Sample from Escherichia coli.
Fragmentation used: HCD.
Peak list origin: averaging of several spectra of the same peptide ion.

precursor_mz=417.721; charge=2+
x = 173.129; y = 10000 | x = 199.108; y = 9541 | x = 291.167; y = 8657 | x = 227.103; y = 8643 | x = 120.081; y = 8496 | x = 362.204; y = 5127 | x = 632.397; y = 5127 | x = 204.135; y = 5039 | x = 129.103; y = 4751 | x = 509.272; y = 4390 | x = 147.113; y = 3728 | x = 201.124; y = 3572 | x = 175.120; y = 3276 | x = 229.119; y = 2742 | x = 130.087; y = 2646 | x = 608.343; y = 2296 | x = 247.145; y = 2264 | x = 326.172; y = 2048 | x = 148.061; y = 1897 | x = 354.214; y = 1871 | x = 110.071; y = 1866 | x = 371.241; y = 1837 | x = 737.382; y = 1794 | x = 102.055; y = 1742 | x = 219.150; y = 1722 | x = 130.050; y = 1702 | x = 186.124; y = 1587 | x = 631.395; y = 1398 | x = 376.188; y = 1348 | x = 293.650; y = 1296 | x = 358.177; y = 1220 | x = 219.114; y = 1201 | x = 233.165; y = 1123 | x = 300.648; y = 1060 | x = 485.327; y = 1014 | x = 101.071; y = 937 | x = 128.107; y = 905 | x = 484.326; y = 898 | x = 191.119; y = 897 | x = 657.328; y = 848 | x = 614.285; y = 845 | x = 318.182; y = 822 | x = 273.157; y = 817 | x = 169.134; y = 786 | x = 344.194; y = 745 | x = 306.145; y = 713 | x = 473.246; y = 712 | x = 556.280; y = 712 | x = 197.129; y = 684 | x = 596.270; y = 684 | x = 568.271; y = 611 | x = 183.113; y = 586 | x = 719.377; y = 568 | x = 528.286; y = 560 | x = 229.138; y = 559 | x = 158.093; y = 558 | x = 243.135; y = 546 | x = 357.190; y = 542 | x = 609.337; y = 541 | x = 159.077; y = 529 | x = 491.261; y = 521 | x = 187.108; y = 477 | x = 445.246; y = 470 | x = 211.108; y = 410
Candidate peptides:
#1 PEVFASGK [99%]
Formula: C38H59N9O12 | Monoisotopic mass: 833.4283 Da | Cleavages seen: 7 of 7 | Species: Escherichia coli | Order not shown by the fragments: none
Peak assignments:
imm E	102.055
imm F	120.081
y1-H2O	129.103
y1-NH3	130.087
y1	147.113
int. AS	159.077
y2-H2O	186.124
y2-NH3	187.108
int. FA-CO	191.119
a2	199.108
int. EV-CO	201.124
y2	204.135
int. EV-H2O	211.108
int. FA	219.114
int. VF-CO	219.150
b2	227.103
int. EV	229.119
int. VF	247.145
y3-H2O	273.157
y3	291.167
int. FAS	306.145
int. VFA	318.182
b3	326.172
y4-H2O	344.194
int. EVF-H2O	358.177
y4	362.204
int. EVF	376.188
a4	445.246
b4	473.246
y5-H2O	491.261
y5	509.272
y6	608.343
y6+i	609.337
y7-H2O	719.377
y7	737.382